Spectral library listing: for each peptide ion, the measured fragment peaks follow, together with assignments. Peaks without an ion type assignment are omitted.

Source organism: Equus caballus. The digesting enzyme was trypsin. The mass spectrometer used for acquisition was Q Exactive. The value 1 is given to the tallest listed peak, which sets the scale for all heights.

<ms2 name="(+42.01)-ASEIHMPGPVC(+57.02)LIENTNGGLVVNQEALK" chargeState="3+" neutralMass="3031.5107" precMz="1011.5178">
<ions>
<peak mass="110.072" ab="0.487" assignment="H immonium"/>
<peak mass="133.043" ab="0.531" assignment="C(cam) immonium"/>
<peak mass="147.113" ab="0.262" assignment="y1"/>
<peak mass="330.130" ab="0.283" assignment="b3"/>
<peak mass="443.214" ab="0.276" assignment="b4"/>
<peak mass="580.274" ab="0.808" assignment="b5"/>
<peak mass="702.380" ab="0.705" assignment="y6"/>
<peak mass="711.314" ab="1.000" assignment="b6"/>
<peak mass="801.450" ab="0.659" assignment="y7"/>
<peak mass="865.390" ab="0.476" assignment="b8"/>
<peak mass="900.516" ab="0.435" assignment="y8"/>
<peak mass="1061.514" ab="0.542" assignment="b10"/>
<peak mass="1127.641" ab="0.269" assignment="y11"/>
<peak mass="1221.542" ab="0.308" assignment="b11"/>
<peak mass="1241.686" ab="0.292" assignment="y12"/>
<peak mass="1334.623" ab="0.316" assignment="b12"/>
<peak mass="1447.701" ab="0.260" assignment="b13"/>
</ions>
</ms2>
Certainty: firm, 99%

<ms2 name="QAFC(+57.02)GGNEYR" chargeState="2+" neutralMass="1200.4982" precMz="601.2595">
<ions>
<peak mass="101.072" ab="0.294" assignment="a1"/>
<peak mass="120.081" ab="1.000" assignment="F immonium"/>
<peak mass="133.044" ab="0.330" assignment="C(cam) immonium"/>
<peak mass="136.076" ab="0.210" assignment="Y immonium"/>
<peak mass="158.093" ab="0.113" assignment="y1-NH3"/>
<peak mass="172.109" ab="0.344" assignment="a2"/>
<peak mass="175.119" ab="0.413" assignment="y1"/>
<peak mass="182.093" ab="0.398" assignment="b2-H2O"/>
<peak mass="183.077" ab="0.124" assignment="b2-NH3"/>
<peak mass="200.104" ab="0.342" assignment="b2"/>
<peak mass="338.183" ab="0.333" assignment="y2"/>
<peak mass="347.172" ab="0.106" assignment="b3"/>
<peak mass="592.252" ab="0.118" assignment="parent-H2O++"/>
<peak mass="592.753" ab="0.159" assignment="parent-H2O++ isotope"/>
<peak mass="638.290" ab="0.148" assignment="y5"/>
<peak mass="678.286" ab="0.089" assignment="y6-NH3"/>
<peak mass="695.312" ab="0.746" assignment="y6"/>
<peak mass="855.343" ab="0.445" assignment="y7"/>
<peak mass="1002.412" ab="0.335" assignment="y8"/>
<peak mass="1073.447" ab="0.082" assignment="y9"/>
</ions>
</ms2>
Certainty: firm, 99%

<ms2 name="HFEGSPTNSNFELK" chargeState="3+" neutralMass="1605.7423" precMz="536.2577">
<ions>
<peak mass="102.056" ab="0.071" assignment="E immonium"/>
<peak mass="110.072" ab="1.000" assignment="H immonium"/>
<peak mass="120.081" ab="0.446" assignment="F immonium"/>
<peak mass="129.103" ab="0.394" assignment="y1-H2O"/>
<peak mass="130.087" ab="0.304" assignment="y1-NH3"/>
<peak mass="147.113" ab="0.449" assignment="y1"/>
<peak mass="202.083" ab="0.220" assignment="NS internal"/>
<peak mass="249.124" ab="0.088" assignment="FE-CO internal"/>
<peak mass="257.140" ab="0.373" assignment="a2"/>
<peak mass="260.198" ab="0.314" assignment="y2"/>
<peak mass="262.119" ab="0.082" assignment="NF internal"/>
<peak mass="277.119" ab="0.222" assignment="FE internal"/>
<peak mass="285.135" ab="0.666" assignment="b2"/>
<peak mass="371.230" ab="0.144" assignment="y3-H2O"/>
<peak mass="389.240" ab="0.088" assignment="y3"/>
<peak mass="396.168" ab="0.193" assignment="b3-H2O"/>
<peak mass="471.200" ab="0.118" assignment="b4"/>
<peak mass="530.237" ab="0.108" assignment="a5"/>
<peak mass="540.222" ab="0.609" assignment="b5-H2O"/>
<peak mass="558.233" ab="0.610" assignment="b5"/>
<peak mass="650.354" ab="0.075" assignment="y5"/>
<peak mass="737.384" ab="0.148" assignment="y6"/>
<peak mass="738.322" ab="0.072" assignment="b7-H2O"/>
<peak mass="834.402" ab="0.072" assignment="y7-NH3"/>
<peak mass="851.428" ab="0.173" assignment="y7"/>
</ions>
</ms2>
Certainty: firm, 99%

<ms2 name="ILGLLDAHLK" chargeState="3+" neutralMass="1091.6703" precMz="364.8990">
<ions>
<peak mass="110.072" ab="1.000" assignment="H immonium"/>
<peak mass="129.103" ab="0.440" assignment="y1-H2O"/>
<peak mass="130.087" ab="0.218" assignment="y1-NH3"/>
<peak mass="147.113" ab="0.234" assignment="y1"/>
<peak mass="199.181" ab="0.777" assignment="a2"/>
<peak mass="227.176" ab="0.135" assignment="b2"/>
<peak mass="260.197" ab="0.195" assignment="y2"/>
<peak mass="324.130" ab="0.525" assignment="DAH internal"/>
<peak mass="397.256" ab="0.197" assignment="y3"/>
<peak mass="437.216" ab="0.442" assignment="LDAH internal"/>
<peak mass="468.292" ab="0.219" assignment="y4"/>
<peak mass="583.323" ab="0.451" assignment="y5"/>
<peak mass="696.404" ab="0.471" assignment="y6"/>
<peak mass="866.508" ab="0.150" assignment="y8"/>
</ions>
</ms2>
Certainty: firm, 99%